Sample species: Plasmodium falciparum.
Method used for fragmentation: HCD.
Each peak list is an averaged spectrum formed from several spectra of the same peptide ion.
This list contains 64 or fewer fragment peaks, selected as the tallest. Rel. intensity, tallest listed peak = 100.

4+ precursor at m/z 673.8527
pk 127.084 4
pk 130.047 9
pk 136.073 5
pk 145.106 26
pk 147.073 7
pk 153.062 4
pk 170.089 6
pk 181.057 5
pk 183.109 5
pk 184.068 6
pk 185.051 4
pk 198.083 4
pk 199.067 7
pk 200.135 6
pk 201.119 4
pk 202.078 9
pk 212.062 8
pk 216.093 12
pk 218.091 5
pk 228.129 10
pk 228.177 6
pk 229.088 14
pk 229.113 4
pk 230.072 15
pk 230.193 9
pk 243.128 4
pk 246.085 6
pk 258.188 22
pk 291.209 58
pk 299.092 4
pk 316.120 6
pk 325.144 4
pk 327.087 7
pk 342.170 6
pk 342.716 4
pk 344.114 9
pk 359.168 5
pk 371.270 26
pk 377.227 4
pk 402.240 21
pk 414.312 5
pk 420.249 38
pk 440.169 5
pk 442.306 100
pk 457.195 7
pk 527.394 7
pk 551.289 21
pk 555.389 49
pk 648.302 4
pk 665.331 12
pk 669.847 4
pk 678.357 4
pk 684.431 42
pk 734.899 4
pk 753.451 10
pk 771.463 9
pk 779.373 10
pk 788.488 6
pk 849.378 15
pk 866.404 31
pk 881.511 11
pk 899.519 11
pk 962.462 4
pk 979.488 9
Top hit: [iTRAQ4plex]-IIALESQIDNNLNMISNNMEK[iTRAQ4plex] [0.99]
Modified residues: an iTRAQ 4-plex tag on the N-terminus and an iTRAQ 4-plex tag on K21; Elemental formula: C108[13C]6H194N30[15N]2O38S2; Stretches of unproven order: I8-M14
Peak labels: 145.11: whole tag, 183.11: IS-18 internal, 184.07: SN-18 internal, 198.08: SQ-18 internal, 200.14: NL-28 internal, 201.12: IS internal, 202.08: SN internal, 216.09: SQ internal, 218.09: NM-28 internal, 228.13: NL internal, 229.09: NN internal, 229.11: ID internal, 230.07: DN internal, 230.19: a1, 243.13: LE internal, 246.09: NM internal, 258.19: b1, 291.21: y1, 316.12: SNN internal, 342.17: NNL internal, 344.11: DNN internal, 359.17: LNM internal, 371.27: b2, 402.24: y2-18, 414.31: a3, 420.25: y2, 442.31: b3, 457.20: IDNN internal, 527.39: a4, 551.29: y3, 555.39: b4, 648.30: y4-17, 665.33: y4, 684.43: b5, 753.45: b6-18, 771.46: b6, 779.37: y5, 849.38: y6-17, 866.40: y6, 881.51: b7-18, 899.52: b7, 962.46: y7-17, 979.49: y7